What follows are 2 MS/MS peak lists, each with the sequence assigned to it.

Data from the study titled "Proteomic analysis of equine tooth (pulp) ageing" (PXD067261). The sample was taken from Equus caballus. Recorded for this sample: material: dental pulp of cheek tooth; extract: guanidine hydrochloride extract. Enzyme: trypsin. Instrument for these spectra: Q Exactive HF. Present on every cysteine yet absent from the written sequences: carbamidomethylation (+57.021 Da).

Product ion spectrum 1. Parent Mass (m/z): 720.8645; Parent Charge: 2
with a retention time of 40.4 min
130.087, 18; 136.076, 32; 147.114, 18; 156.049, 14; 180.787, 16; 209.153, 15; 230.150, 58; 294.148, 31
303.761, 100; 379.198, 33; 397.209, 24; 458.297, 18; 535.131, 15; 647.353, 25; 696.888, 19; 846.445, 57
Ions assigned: y1 +K (147.114); y2 +M[Oxidation] (294.148); b4 (397.209); b6 +LH (647.353); b8 +AQ (846.445); y1-NH3 (130.087); y2-CH4SO (230.150); b4-H2O (379.198)
Assignment: [Gln->pyro-Glu]-QIATLHAQVSDM[Oxidation]K
Assignment confidence: probable
Next best: none
Elemental formula: C61H101N17O21S | Theoretical neutral mass: 1439.7079 Da | Precursor mass error: +4.6 ppm | Measured neutral mass: 1439.714 Da

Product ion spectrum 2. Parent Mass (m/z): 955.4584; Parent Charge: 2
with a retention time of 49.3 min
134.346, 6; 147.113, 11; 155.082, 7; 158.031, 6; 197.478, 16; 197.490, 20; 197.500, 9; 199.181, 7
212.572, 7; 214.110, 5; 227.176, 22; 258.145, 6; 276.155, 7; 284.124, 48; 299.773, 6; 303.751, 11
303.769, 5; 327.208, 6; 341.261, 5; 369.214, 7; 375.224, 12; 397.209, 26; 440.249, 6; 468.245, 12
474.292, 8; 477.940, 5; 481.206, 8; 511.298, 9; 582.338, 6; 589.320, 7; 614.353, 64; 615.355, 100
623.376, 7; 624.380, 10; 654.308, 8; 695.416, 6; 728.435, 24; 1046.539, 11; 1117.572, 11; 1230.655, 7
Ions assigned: y1 +K (147.113); y2 +E (276.155); y3 +V (375.224); y4 +V (474.292); y5 +D (589.320); y10 (1046.539); y11 +A (1117.572); y12 +L (1230.655); y2-H2O (258.145)
Assignment: TSGSEM[Oxidation]ALASGDVVDVVEK
Assignment confidence: probable
Next best: none
Elemental formula: C78H132N20O33S | Theoretical neutral mass: 1908.8986 Da | Precursor mass error: +1.9 ppm | Measured neutral mass: 1908.902 Da